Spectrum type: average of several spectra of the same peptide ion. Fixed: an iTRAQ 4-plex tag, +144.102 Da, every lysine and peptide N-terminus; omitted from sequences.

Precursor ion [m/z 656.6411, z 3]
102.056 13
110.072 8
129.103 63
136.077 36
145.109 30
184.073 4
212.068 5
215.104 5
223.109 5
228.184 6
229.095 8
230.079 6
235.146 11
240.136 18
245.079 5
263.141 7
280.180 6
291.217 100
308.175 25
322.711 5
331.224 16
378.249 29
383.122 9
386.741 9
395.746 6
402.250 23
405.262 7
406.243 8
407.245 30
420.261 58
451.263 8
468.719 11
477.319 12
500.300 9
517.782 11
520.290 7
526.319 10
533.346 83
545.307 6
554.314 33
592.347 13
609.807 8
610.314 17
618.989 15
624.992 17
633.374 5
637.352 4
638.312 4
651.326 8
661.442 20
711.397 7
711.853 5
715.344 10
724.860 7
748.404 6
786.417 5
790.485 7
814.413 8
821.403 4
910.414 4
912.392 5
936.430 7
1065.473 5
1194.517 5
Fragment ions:
291.217 y1 +K
378.249 y2 +S
477.319 y3 +V
592.347 y4 +D
912.392 b7
715.344 b6-H3PO4
814.413 b7-H3PO4
136.077 imm(Y)
145.109 cleaved tag
Candidates: {"TIS(+79.97)DDGVVDSYDVSK": 0.75, "T(+79.97)ISDDGVVDSYDVSK": 0.10}
The site of the modification is ambiguous.

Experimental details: Origin (species): Plasmodium falciparum. MS/MS fragmentation: HCD.